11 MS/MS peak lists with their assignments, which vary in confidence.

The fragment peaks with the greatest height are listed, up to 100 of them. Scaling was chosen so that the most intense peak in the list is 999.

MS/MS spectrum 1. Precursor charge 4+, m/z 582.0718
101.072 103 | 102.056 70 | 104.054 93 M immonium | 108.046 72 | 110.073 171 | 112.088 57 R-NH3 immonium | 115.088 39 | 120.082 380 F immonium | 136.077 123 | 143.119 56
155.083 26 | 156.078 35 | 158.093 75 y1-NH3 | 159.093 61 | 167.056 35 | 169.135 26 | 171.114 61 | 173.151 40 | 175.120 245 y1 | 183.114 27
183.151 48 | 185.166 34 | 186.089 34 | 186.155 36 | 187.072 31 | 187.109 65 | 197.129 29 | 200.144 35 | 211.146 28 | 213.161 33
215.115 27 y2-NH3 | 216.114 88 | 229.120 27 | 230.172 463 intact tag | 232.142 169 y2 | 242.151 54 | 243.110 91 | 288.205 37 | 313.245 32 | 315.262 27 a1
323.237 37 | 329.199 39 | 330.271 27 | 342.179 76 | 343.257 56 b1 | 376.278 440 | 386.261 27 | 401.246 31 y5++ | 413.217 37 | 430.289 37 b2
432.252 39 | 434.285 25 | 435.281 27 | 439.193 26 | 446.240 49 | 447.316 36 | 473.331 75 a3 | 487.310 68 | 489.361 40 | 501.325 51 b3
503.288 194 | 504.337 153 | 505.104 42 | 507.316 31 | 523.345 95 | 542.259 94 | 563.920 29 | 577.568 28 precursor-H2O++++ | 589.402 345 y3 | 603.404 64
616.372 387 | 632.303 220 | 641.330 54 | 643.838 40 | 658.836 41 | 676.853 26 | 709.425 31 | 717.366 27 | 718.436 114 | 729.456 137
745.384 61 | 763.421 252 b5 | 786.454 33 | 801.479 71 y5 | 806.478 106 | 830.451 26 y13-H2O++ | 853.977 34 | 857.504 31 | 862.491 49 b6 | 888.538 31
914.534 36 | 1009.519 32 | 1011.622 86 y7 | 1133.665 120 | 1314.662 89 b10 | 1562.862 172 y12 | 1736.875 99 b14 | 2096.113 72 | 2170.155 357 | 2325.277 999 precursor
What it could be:
#1 [TMT6plex]-LSAFDVIMGEPIPDK[TMT6plex]GR with a sodium ion in place of a proton (+21.982 Da); the site is not settled	90%
Precursor neutral mass: 2324.258 Da

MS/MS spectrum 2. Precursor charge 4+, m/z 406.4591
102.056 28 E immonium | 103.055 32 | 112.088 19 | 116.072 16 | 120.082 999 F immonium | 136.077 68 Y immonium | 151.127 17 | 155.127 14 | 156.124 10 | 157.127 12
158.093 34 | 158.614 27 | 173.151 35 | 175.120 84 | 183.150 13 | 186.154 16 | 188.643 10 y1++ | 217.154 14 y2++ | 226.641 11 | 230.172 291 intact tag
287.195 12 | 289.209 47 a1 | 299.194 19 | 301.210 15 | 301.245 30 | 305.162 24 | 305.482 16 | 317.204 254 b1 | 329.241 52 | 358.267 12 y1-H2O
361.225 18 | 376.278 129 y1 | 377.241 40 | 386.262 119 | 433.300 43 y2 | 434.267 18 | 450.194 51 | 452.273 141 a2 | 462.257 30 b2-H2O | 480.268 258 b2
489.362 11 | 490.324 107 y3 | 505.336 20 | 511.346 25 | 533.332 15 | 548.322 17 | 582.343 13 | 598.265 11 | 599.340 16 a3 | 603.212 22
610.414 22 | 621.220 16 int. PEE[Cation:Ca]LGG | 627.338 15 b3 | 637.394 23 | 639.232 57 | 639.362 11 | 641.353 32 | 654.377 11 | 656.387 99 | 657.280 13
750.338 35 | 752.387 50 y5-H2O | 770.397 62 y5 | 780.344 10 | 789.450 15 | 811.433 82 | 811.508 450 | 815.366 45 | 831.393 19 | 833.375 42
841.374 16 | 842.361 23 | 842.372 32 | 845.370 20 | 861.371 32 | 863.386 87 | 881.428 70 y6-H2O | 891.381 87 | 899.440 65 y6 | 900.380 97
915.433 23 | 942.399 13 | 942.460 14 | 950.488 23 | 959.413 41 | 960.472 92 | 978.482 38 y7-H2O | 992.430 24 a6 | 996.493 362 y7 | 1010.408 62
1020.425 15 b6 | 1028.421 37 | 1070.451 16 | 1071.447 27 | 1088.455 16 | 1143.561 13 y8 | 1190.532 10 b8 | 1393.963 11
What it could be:
#1 [TMT6plex]-SYFPEELGGK[TMT6plex] with a calcium ion in place of two protons (+37.947 Da) (unlocalised)	90%
Precursor neutral mass: 1621.807 Da

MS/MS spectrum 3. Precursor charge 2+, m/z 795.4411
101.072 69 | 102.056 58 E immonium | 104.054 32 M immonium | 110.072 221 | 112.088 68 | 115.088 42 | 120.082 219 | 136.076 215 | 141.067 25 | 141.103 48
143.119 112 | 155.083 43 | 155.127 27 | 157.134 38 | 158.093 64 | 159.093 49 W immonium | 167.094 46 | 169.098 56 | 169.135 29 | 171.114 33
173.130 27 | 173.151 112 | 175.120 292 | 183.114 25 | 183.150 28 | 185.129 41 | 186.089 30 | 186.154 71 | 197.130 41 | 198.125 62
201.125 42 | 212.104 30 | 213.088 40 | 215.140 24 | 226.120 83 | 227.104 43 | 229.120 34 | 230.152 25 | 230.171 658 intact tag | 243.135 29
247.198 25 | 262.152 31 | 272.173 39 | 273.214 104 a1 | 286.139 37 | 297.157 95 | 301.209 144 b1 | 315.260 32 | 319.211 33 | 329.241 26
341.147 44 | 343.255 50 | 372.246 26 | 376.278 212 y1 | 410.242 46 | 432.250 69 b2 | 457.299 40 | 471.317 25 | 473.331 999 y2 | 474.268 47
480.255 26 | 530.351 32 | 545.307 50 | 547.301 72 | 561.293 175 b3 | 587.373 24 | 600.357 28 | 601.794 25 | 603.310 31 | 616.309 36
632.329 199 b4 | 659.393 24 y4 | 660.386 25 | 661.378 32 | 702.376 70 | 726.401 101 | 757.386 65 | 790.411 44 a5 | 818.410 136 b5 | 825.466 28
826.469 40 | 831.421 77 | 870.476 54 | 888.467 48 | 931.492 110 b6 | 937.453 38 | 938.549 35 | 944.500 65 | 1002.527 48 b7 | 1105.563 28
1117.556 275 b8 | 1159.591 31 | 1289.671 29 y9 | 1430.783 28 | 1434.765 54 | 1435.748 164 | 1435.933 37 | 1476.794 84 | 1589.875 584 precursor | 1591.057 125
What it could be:
#1 [TMT6plex]-AMEAWLADPK[TMT6plex]	99%
Mods: a TMT 6/10/11-plex tag on the N-terminus and a TMT 6/10/11-plex tag on K10
Precursor error: -0.8 ppm
Precursor neutral mass: 1588.868 Da

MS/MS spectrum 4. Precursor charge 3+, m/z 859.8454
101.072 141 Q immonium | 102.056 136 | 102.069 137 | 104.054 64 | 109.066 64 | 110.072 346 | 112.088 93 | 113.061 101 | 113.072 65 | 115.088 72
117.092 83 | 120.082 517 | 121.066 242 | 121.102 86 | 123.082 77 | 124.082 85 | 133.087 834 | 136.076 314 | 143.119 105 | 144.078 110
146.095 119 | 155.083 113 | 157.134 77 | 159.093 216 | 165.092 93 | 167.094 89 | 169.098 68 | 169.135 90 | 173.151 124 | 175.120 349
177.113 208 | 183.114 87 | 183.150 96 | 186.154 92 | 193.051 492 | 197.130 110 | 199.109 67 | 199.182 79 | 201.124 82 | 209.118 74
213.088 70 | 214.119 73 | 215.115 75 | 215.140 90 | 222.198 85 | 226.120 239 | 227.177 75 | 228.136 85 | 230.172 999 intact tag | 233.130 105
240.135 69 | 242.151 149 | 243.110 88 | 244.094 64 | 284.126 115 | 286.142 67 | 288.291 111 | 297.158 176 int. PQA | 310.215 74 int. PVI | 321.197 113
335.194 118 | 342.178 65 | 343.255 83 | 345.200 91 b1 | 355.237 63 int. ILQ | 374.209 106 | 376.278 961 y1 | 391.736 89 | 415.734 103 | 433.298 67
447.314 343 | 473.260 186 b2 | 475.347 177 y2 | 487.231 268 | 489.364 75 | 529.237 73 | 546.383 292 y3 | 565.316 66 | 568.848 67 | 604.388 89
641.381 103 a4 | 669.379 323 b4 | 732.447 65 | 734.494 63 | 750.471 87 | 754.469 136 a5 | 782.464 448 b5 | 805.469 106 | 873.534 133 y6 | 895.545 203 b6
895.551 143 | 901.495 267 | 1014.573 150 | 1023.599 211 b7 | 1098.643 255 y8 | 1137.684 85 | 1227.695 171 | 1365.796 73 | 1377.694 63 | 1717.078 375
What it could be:
#1 [TMT6plex]-DQPVILQLLDLPQAQQAVK[TMT6plex] picked at isotope +2	98%
Mods: a TMT 6/10/11-plex tag on the N-terminus and a TMT 6/10/11-plex tag on K19
Precursor neutral mass: 2576.514 Da (M+2 peak)

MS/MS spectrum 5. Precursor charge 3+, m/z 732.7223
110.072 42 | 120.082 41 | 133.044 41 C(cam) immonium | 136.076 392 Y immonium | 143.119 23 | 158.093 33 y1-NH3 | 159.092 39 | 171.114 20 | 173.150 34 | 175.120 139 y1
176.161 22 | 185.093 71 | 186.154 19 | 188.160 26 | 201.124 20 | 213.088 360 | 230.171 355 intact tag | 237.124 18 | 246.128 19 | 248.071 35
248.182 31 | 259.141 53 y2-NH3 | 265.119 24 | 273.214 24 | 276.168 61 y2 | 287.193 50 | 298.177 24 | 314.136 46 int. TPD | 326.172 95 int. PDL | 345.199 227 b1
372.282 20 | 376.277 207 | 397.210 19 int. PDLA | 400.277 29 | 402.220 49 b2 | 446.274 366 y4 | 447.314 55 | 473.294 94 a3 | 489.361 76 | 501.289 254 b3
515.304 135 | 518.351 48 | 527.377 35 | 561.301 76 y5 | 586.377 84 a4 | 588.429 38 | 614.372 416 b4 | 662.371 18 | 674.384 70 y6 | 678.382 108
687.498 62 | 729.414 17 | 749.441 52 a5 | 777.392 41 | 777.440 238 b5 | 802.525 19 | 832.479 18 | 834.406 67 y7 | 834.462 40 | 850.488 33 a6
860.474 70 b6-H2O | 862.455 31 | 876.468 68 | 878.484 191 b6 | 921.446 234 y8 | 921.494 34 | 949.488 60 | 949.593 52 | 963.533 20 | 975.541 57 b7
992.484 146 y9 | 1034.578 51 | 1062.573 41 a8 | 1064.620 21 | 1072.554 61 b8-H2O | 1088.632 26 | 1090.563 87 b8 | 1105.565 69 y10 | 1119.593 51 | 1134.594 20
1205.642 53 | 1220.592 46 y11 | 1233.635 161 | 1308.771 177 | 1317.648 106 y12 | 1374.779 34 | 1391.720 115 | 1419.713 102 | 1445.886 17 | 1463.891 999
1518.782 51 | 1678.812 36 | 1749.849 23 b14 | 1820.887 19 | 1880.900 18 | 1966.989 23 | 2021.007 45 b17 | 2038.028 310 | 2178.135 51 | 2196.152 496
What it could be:
#1 [TMT6plex]-N[Deamidated]GVIYTPDLASC[Carbamidomethyl]LDGITR picked at isotope +1	90%
Mods: a TMT 6/10/11-plex tag on the N-terminus, deamidation on N1 and carbamidomethylation on C12
Precursor neutral mass: 2195.145 Da (M+1 peak)

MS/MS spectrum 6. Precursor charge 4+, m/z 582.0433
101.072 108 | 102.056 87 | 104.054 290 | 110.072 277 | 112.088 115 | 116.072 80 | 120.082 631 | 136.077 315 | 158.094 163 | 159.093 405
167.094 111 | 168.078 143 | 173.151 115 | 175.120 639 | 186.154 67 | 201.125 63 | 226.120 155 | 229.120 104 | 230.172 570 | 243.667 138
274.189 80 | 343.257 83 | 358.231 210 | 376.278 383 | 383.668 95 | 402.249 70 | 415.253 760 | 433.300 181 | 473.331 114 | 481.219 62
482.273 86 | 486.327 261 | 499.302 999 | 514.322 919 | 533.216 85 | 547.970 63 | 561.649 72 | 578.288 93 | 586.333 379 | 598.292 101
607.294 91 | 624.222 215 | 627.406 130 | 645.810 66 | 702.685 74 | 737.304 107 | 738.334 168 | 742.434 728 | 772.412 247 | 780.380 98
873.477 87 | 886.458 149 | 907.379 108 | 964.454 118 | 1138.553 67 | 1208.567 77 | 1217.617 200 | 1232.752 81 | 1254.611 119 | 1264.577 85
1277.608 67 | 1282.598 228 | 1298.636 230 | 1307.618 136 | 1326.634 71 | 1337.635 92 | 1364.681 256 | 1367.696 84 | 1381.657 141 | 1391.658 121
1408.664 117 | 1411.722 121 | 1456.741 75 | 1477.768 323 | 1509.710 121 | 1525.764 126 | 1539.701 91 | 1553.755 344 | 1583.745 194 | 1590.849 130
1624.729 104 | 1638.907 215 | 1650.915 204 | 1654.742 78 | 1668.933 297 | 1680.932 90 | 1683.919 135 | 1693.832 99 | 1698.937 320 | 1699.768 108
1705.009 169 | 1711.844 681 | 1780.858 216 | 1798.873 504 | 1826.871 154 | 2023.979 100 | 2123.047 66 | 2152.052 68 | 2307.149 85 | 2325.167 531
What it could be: no reliable match
Precursor neutral mass: 2324.144 Da

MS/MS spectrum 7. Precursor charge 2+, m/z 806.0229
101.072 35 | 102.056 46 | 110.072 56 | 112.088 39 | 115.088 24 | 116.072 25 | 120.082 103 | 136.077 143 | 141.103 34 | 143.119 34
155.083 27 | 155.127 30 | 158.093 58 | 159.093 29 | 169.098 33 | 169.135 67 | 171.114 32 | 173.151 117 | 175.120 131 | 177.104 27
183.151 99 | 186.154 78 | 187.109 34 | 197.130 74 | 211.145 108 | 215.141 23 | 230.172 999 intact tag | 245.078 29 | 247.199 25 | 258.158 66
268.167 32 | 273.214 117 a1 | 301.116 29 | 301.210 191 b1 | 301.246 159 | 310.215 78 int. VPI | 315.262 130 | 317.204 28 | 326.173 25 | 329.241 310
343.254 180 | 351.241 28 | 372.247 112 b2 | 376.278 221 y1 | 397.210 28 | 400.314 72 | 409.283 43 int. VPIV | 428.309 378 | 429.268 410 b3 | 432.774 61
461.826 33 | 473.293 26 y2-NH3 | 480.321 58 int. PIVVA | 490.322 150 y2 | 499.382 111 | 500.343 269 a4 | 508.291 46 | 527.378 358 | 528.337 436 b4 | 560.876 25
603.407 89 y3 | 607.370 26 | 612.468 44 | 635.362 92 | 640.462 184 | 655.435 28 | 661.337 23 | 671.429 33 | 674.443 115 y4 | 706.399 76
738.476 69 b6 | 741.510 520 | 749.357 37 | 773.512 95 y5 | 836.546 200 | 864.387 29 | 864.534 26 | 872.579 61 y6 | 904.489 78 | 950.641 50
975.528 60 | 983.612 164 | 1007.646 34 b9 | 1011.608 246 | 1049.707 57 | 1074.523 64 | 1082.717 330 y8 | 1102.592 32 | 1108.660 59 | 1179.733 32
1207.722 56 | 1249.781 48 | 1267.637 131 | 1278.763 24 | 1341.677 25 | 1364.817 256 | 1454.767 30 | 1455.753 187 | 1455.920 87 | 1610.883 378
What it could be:
#1 [TMT6plex]-AAGVPIVVAINK[TMT6plex] picked at isotope +1	99%
Mods: a TMT 6/10/11-plex tag on the N-terminus and a TMT 6/10/11-plex tag on K12
Precursor neutral mass: 1610.031 Da (M+1 peak)

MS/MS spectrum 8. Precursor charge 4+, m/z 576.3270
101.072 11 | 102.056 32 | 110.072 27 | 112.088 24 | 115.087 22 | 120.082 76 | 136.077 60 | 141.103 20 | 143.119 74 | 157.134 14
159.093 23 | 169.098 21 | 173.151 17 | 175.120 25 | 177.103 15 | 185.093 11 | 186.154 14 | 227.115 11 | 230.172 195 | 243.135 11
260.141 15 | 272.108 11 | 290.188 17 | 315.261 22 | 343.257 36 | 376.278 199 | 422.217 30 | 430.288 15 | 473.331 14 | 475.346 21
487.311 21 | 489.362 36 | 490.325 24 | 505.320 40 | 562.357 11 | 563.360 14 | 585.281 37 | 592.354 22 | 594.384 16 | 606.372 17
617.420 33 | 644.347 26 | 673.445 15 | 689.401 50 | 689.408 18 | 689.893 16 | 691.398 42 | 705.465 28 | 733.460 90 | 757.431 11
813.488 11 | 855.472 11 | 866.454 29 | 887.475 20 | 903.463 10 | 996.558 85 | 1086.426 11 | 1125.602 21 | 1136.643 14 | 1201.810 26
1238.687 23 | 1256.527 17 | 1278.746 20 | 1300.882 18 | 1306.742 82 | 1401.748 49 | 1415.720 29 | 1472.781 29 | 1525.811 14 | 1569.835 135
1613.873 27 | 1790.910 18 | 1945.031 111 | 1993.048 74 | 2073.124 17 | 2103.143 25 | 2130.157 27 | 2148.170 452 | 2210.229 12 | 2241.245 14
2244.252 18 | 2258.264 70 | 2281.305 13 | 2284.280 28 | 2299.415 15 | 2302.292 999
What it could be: no confident match
Precursor neutral mass: 2301.279 Da

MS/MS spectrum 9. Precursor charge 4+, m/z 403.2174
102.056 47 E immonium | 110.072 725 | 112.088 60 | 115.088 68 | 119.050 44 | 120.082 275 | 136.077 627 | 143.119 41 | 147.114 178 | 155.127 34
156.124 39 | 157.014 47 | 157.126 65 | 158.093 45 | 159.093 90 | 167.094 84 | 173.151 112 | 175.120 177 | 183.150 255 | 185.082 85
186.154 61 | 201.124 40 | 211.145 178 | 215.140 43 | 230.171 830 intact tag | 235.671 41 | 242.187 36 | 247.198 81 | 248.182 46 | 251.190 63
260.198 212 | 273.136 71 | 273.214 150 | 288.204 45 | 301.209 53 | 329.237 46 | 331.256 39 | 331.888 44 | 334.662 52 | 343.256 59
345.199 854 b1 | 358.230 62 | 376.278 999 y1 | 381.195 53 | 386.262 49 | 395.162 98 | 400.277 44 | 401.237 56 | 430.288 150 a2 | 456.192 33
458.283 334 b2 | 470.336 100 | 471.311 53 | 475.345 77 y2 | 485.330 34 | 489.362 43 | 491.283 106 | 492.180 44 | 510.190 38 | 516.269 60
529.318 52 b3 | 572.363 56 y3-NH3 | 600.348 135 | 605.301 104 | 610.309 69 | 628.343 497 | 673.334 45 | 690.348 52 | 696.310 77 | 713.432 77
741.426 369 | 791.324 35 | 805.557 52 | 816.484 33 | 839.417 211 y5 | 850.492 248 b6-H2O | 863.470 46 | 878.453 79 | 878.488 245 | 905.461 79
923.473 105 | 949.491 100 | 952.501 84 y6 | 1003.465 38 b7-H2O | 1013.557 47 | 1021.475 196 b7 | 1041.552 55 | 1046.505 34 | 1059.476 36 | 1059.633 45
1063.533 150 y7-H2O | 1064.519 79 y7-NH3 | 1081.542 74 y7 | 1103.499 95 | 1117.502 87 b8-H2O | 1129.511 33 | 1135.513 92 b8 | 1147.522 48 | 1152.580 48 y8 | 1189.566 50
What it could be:
#1 [TMT6plex]-DLAEIPDNVK[TMT6plex] with a calcium ion in place of two protons (+37.947 Da) (unlocalised)	90%
Precursor neutral mass: 1608.840 Da

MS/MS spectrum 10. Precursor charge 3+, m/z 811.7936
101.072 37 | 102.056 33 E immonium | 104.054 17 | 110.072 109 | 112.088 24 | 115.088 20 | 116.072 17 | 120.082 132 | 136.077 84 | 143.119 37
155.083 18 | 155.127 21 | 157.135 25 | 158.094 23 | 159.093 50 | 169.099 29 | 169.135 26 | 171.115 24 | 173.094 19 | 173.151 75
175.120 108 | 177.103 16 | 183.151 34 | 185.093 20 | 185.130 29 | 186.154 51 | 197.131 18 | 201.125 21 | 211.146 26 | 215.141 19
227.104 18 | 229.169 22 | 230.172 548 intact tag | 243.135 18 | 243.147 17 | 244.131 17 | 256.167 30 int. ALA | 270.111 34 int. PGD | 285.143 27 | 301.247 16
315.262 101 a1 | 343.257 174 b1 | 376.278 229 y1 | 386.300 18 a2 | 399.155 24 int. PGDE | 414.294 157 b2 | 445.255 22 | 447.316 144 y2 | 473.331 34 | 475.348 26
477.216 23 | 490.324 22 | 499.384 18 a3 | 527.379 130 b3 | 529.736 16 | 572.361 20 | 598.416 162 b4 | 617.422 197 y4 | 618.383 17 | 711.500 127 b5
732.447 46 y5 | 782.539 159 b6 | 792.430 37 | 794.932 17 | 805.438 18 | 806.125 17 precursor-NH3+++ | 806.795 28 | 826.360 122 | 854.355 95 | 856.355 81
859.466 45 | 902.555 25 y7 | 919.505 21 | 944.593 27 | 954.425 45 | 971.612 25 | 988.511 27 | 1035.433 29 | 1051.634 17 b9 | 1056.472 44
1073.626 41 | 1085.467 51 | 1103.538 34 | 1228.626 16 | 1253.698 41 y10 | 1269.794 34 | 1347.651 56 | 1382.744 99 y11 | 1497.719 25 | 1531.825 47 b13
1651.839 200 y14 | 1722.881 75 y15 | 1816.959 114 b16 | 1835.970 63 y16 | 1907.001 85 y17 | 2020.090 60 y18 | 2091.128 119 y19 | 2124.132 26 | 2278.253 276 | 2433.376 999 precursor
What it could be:
#1 [TMT6plex]-IALALAPGDEVTEGLDGLAK[TMT6plex] with a sodium ion in place of a proton (+21.982 Da); the site is not settled	90%
Precursor neutral mass: 2432.359 Da

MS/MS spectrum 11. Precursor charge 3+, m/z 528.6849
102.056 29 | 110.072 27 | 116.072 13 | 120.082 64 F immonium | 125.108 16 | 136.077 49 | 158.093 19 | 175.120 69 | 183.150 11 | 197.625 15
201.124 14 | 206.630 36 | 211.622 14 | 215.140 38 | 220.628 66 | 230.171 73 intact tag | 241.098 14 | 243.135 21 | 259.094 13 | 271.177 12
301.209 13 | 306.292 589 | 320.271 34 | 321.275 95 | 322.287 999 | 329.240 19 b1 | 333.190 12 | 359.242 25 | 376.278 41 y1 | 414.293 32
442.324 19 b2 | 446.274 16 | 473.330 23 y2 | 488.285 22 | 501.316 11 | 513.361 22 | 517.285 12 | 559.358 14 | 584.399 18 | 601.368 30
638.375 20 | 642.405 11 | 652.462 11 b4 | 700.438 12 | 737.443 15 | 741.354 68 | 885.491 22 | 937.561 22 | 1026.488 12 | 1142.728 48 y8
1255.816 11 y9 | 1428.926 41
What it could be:
#1 [TMT6plex]-VIPLFVGRPK[TMT6plex]	70%
Precursor neutral mass: 1583.033 Da

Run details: The specimen is from Cupriavidus necator H16. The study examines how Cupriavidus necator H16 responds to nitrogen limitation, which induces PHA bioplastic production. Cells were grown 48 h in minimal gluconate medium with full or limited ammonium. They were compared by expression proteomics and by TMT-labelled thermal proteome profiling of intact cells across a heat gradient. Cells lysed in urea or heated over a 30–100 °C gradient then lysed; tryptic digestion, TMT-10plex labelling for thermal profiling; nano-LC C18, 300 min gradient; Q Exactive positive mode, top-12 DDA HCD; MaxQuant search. The sample was digested using trypsin. Mass spectrometer: Q Exactive. Fragment peaks have been charge-reduced to 1+ wherever their charge could be determined.